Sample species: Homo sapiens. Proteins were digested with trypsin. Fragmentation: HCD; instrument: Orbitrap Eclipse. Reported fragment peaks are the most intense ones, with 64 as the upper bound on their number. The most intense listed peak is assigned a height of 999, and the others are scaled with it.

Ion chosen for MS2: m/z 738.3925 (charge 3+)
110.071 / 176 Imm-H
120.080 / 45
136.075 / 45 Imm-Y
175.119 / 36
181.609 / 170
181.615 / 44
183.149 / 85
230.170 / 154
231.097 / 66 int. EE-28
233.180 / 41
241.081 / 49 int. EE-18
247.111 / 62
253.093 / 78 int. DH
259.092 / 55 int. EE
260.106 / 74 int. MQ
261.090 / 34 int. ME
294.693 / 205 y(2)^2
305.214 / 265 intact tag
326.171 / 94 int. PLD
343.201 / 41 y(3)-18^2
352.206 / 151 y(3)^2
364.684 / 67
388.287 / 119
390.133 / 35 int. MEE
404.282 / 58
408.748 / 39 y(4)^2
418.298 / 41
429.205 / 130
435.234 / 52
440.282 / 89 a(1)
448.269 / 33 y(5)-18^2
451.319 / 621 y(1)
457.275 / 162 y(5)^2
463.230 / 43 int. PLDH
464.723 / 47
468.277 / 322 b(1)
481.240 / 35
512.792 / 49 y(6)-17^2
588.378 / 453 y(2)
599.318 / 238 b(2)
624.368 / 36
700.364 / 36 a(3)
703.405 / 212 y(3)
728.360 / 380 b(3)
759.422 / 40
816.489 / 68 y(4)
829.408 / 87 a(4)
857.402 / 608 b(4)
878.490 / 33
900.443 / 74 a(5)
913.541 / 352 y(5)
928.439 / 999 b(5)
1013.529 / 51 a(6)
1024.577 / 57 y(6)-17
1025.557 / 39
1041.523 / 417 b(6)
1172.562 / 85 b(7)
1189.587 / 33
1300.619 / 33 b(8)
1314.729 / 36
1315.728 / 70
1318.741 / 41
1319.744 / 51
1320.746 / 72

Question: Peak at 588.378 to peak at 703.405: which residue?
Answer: That is a gap of 115.027, so it matches aspartate (D) (residue mass 115.027).

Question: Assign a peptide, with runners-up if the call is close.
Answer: [TMTpro]-YMEEAIMQPLDHK[TMTpro], probability 0.99

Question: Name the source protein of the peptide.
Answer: 6-pyruvoyl tetrahydrobiopterin synthase (PTS, Q03393), residues 79 to 91.

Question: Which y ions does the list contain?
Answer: y1, y2, y3, y4 and y5.